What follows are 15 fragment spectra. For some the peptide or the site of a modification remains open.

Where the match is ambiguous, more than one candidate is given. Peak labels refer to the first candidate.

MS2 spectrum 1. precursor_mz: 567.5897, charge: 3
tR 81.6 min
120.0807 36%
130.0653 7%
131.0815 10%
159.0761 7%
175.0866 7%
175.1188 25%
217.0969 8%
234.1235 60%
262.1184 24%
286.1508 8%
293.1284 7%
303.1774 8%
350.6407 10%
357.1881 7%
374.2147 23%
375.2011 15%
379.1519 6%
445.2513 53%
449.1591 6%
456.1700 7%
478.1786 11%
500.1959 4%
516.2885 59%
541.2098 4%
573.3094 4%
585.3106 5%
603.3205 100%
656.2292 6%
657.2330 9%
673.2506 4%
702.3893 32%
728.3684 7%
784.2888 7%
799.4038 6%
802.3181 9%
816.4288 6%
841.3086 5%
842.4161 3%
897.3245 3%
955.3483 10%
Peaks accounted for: 120.08: imm F; 131.08: SA-CO internal; 159.08: SA internal; 175.12: y1; 234.12: a2; 262.12: b2; 286.15: y2-NH3; 303.18: y2; 357.19: b3-H2O; 374.21: y3; 375.20: b3; 445.25: y4; 516.29: y5; 585.31: y6-H2O; 603.32: y6; 656.23: b5; 702.39: y7; 784.29: b6; 799.40: y8-NH3; 816.43: y8
Peptide candidates:
  NFILDQTNVSAAAQR with an iron(III) ion in place of three protons (+52.911 Da) (unlocalised) | 0.90

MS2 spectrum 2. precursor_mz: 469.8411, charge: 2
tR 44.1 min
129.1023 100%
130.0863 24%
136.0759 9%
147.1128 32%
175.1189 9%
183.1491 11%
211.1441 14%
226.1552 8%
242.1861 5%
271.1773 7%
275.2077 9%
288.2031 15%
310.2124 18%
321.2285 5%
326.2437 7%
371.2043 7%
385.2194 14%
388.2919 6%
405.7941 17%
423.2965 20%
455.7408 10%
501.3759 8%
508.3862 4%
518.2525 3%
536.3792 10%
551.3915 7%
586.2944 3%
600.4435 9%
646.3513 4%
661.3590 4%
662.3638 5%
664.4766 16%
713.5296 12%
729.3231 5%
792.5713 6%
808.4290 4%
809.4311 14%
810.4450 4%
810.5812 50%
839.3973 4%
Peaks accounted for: 129.10: y1-H2O; 130.09: y1-NH3; 147.11: y1; 211.14: b4-NH3++; 226.16: b2; 242.19: LK internal; 275.21: y2; 310.21: PLV internal; 321.23: b3-H2O; 326.24: LVL internal; 388.29: y3; 405.79: y7++; 423.30: PLVL internal; 501.38: y4; 536.38: PLVLL internal; 551.39: b5; 600.44: y5; 664.48: b6; 713.53: y6; 792.57: b7; 810.58: y7
Peptide candidates:
  KPLVLLKK | 0.99
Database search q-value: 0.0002

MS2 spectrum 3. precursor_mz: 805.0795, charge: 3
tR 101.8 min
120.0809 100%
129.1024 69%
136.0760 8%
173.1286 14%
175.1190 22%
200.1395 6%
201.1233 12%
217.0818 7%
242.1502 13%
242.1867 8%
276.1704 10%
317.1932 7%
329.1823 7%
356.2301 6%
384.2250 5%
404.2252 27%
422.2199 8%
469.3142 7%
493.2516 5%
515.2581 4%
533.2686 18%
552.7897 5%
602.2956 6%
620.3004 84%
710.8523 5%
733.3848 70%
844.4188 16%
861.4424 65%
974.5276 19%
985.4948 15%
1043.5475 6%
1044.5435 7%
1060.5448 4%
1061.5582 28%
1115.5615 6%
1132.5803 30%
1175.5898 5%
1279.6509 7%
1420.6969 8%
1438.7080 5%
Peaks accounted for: 120.08: imm F; 173.13: IS-CO internal; 175.12: y1; 201.12: IS internal; 217.08: SE internal; 242.15: LQ internal; 242.19: b2; 317.19: y3; 329.18: SLQ internal; 356.23: b3; 404.23: y4; 422.22: y8-H2O++; 469.31: b4; 493.25: b9++; 515.26: y5-H2O; 533.27: y5; 602.30: y6-H2O; 620.30: y6; 733.38: y7; 844.42: y8-NH3; 861.44: y8; 974.53: y9; 985.49: b9; 1043.55: y10-H2O; 1044.54: y10-H2O 13C; 1061.56: y10; 1115.56: y11-NH3
Peptide candidates:
  LKNISENADFFASLQLSESAAR isolated at M+2 | 0.99
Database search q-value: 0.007

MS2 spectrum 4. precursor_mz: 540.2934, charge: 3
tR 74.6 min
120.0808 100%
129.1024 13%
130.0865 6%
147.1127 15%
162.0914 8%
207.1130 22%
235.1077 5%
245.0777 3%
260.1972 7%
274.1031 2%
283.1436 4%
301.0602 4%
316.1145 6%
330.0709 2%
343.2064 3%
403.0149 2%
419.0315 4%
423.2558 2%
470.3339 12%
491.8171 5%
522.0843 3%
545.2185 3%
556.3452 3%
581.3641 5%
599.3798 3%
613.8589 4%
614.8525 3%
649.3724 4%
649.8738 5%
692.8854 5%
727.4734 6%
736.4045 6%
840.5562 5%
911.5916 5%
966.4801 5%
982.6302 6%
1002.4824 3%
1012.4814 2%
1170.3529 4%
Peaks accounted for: 120.08: imm F; 129.10: y1-H2O; 130.09: y1-NH3; 147.11: y1; 207.11: a2; 235.11: b2; 245.08: DE internal; 260.20: y2; 274.10: SAD internal; 316.11: ADE internal; 470.33: y4; 491.82: y9++; 556.35: y10++; 581.36: y5-H2O; 599.38: y5; 613.86: y11++; 649.37: y12++; 649.87: y12++ 13C; 692.89: y13++; 727.47: y6; 736.40: y14++; 840.56: y7; 911.59: y8; 982.63: y9; 1002.48: b10-H2O
Peptide candidates:
  FSSADEAALKEPIIK | 0.99
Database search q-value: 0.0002

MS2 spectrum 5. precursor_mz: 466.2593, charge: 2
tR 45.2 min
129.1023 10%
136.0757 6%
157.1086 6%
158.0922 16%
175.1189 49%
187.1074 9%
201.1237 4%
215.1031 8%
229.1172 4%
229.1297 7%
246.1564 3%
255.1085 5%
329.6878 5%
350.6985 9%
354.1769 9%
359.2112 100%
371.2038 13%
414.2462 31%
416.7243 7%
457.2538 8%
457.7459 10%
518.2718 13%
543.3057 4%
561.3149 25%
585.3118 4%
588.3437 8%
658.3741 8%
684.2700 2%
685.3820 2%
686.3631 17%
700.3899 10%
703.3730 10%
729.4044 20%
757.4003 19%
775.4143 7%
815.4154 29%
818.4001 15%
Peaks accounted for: 157.11: y1-H2O; 158.09: y1-NH3; 175.12: y1; 187.11: a2; 215.10: b2; 229.13: y2-NH3; 246.16: y2; 350.70: y6-NH3++; 354.18: b3-NH3; 359.21: y6++; 371.20: b3; 414.25: y4; 416.72: y7++; 457.25: p-H2O++; 457.75: p-NH3++; 518.27: b4; 561.31: y5; 686.36: b6; 700.39: y6-NH3; 729.40: a7; 757.40: b7; 815.42: y7-NH3
Peptide candidates:
  VDRFPAAR | 0.99
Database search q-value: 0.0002

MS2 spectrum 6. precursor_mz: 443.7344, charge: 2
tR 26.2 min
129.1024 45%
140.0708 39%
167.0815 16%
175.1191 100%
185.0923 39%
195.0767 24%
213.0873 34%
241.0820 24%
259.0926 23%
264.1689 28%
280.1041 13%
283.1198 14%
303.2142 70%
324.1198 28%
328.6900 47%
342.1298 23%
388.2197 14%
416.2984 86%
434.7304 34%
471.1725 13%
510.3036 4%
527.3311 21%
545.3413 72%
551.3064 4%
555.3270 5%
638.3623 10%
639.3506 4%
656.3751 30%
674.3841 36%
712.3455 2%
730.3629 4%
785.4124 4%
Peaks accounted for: 129.10: y1-H2O; 185.09: a2; 195.08: b2-H2O; 213.09: b2; 241.08: EE-H2O internal; 259.09: EE internal; 264.17: y4-H2O++; 303.21: y2; 324.12: b3-H2O; 328.69: y5-H2O++; 342.13: b3; 416.30: y3; 434.73: p-H2O++; 471.17: b4; 527.33: y4-H2O; 545.34: y4; 656.38: y5-H2O; 674.38: y5
Peptide candidates:
  DPEEIRK | 0.95
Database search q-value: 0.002

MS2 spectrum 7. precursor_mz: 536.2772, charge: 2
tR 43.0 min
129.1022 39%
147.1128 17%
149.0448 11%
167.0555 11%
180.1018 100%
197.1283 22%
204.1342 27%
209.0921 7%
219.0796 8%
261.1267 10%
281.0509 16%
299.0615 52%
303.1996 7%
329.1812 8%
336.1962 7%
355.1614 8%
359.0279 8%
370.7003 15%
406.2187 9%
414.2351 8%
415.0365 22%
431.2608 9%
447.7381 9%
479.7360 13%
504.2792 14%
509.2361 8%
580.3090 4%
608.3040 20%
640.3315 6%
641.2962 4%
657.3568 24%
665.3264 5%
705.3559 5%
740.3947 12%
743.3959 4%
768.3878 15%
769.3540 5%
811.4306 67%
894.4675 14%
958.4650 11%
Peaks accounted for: 129.10: y1-H2O; 147.11: y1; 197.13: b2-CH4SO; 204.13: y2; 261.13: b2; 303.20: y3; 329.18: y6++; 355.16: PEQ internal; 370.70: y7++; 406.22: y8++; 414.24: y4-NH3; 431.26: y4; 447.74: y9-CH4SO++; 479.74: y9++; 504.28: p-CH4SO++; 640.33: y6-NH3; 641.30: b6; 657.36: y6; 705.36: b7-CH4SO; 740.39: y7; 769.35: b7; 811.43: y8; 894.47: y9-CH4SO; 958.47: y9
Peptide candidates:
  IM(+15.99)AT(-18.01)PEQVGK | 0.90
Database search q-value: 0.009

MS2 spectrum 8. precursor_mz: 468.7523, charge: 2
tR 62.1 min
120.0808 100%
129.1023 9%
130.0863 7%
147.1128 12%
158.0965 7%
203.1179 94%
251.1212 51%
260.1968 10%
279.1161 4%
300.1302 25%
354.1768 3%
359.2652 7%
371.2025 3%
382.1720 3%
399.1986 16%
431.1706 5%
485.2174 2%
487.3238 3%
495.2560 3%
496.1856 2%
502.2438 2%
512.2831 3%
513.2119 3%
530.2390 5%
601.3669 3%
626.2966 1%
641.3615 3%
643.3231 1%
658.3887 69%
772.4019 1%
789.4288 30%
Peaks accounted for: 120.08: imm F; 129.10: y1-H2O; 130.09: y1-NH3; 147.11: y1; 251.12: a2; 260.20: y2; 279.12: b2; 300.13: GNQ internal; 359.27: y3; 399.20: GNQV internal; 431.17: MGNQ internal; 487.32: y4; 601.37: y5; 641.36: y6-NH3; 658.39: y6; 772.40: y7-NH3; 789.43: y7
Peptide candidates:
  FMGNQVLK | 0.99
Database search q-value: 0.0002

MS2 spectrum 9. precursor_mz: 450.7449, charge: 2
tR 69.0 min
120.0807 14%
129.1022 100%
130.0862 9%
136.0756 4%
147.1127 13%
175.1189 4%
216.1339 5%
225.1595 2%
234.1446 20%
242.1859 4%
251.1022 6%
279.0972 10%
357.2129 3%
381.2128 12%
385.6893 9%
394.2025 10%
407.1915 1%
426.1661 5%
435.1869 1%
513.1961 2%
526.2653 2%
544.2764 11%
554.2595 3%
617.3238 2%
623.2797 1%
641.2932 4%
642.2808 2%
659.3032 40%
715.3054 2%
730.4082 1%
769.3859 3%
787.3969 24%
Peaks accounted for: 120.08: imm F; 129.10: y1-H2O; 130.09: y1-NH3; 136.08: imm Y; 147.11: y1; 216.13: y2-H2O; 225.16: b2-NH3; 234.14: y2; 242.19: b2; 251.10: DY-CO internal; 279.10: DY internal; 357.21: b3; 381.21: y3; 385.69: y6-NH3++; 394.20: y6++; 407.19: KDY internal; 426.17: DYF internal; 513.20: DYFS internal; 526.27: y4-H2O; 544.28: y4; 554.26: KDYF internal; 641.29: y5-H2O; 642.28: y5-NH3; 659.30: y5; 769.39: y6-H2O; 787.40: y6
Peptide candidates:
  LKDYFSK | 0.99
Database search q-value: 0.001

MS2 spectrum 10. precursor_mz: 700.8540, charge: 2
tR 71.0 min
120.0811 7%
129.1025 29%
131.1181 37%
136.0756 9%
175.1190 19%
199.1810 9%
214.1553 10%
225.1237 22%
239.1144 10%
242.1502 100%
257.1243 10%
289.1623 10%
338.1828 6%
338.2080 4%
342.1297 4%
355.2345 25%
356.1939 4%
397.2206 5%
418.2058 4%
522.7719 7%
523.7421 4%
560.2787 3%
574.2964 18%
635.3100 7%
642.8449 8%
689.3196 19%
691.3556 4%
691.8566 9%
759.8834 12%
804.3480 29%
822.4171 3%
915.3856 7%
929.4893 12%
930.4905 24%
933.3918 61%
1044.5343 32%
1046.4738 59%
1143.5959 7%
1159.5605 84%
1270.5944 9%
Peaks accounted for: 175.12: y1; 214.16: a2; 225.12: b2-NH3; 242.15: b2; 289.16: y2; 338.21: b3-NH3; 355.23: b3; 418.21: y3; 523.74: y8++; 574.30: y4; 635.31: y10-H2O++; 689.32: y5; 691.86: p-H2O++; 804.35: y6; 915.39: y7-H2O; 933.39: y7; 1046.47: y8; 1159.56: y9; 1270.59: y10-NH3
Peptide candidates:
  LQLLEDDK(+27.99)ENR | 0.90
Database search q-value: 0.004

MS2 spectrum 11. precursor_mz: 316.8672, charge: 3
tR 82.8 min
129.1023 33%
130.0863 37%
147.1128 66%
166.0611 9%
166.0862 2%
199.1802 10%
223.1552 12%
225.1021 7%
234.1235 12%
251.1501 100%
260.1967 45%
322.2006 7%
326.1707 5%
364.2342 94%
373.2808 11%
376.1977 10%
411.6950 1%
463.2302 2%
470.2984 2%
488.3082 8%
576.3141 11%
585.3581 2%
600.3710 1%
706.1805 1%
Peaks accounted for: 129.10: y1-H2O; 130.09: y1-NH3; 147.11: y1; 223.16: a2; 251.15: b2; 260.20: y2; 326.17: IPD internal; 364.23: b3; 373.28: y3; 463.23: HIPD internal; 470.30: y4-H2O; 488.31: y4; 576.31: b5; 585.36: y5
Peptide candidates:
  LHIPDIIK | 0.99
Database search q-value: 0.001

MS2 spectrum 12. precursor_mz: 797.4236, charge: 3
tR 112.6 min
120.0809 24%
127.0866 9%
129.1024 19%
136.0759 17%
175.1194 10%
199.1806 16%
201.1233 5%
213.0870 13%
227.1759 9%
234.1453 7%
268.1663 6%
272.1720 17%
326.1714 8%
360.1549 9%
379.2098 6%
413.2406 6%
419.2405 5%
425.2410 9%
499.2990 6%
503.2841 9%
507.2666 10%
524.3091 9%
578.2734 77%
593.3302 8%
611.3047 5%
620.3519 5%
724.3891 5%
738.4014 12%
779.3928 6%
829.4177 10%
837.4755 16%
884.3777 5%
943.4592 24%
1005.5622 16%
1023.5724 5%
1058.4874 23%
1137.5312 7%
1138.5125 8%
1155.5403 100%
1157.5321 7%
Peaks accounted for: 175.12: y1; 199.18: a2; 213.09: PD internal; 227.18: b2; 272.17: y2; 326.17: PDL internal; 413.24: b4; 425.24: PDLV internal; 499.30: y4; 524.31: PDLVV internal; 578.27: y10++; 738.40: b7; 829.42: y7; 837.48: b8; 943.46: y8; 1005.56: b10-H2O; 1023.57: b10; 1058.49: y9; 1137.53: y10-H2O; 1138.51: y10-NH3; 1155.54: y10
Peptide candidates:
  LIGEPDLVVSVIPN(+0.98)NSNENIPR | 0.95
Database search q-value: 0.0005

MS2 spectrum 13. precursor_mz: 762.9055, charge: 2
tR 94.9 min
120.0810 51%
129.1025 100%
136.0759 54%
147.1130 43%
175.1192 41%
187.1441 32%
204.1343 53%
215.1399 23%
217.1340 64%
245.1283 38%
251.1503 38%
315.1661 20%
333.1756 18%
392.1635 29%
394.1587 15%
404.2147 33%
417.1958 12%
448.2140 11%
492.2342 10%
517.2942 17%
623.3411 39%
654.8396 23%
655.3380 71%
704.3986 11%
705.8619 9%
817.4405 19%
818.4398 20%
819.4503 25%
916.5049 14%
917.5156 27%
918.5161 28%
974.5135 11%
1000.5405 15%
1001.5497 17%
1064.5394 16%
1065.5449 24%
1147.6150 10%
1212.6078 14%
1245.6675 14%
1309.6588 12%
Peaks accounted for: 120.08: imm F; 129.10: y1-H2O; 147.11: y1; 187.14: a2; 204.13: y2; 215.14: b2; 315.17: y3-H2O; 333.18: y3; 392.16: PFM(+15.99) internal; 404.21: y4; 517.29: y5; 817.44: y8; 818.44: y8 13C; 819.45: y8 13C2; 916.50: y9; 917.52: y9 13C; 918.52: y9 13C2
Peptide candidates:
  LTPFM(+15.99)VNSVLAEGK isolated at M+3 | 0.98

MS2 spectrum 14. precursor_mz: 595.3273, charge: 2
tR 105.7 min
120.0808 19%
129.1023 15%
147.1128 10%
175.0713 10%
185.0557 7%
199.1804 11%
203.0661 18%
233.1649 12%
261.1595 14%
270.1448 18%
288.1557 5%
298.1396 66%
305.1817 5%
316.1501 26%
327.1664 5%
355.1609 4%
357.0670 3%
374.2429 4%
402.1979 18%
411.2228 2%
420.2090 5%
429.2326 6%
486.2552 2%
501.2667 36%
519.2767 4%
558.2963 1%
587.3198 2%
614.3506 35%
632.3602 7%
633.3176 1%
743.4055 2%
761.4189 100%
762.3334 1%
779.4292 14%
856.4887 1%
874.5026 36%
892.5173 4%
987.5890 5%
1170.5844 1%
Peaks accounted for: none
Peptide candidates: no reliable match

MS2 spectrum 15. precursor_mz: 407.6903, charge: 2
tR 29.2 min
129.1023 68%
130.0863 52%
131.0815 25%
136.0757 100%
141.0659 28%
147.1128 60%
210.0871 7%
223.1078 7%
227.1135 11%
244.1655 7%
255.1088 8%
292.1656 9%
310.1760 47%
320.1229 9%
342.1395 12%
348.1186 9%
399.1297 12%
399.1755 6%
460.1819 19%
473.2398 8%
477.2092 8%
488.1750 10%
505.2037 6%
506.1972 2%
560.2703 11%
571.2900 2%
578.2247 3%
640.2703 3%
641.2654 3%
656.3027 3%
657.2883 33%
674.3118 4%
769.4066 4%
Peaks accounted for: 129.10: y1-H2O; 130.09: y1-NH3; 136.08: imm Y; 141.07: b2; 147.11: y1; 227.11: a3; 255.11: b3; 292.17: y2-H2O; 310.18: y2; 342.14: b4; 399.18: p-NH3++; 473.24: y3; 477.21: a5; 488.18: b5-NH3; 505.20: b5; 560.27: y4; 656.30: y5-H2O; 657.29: y5-NH3; 674.31: y5
Peptide candidates:
  GT(-18.01)NSYYK | 0.90
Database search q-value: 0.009

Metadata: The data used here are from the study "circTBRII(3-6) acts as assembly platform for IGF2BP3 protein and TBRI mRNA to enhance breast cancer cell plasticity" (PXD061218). Sampled organism(s): Homo sapiens. The sample: strain: MDA-MB-231; material: cell lysate; extract: RNA pull-down with biotinylated antisense probe, on-bead tryptic digest. Proteolytic enzyme: trypsin. Instrument: Orbitrap Exploris 480 (fragmentation by HCD).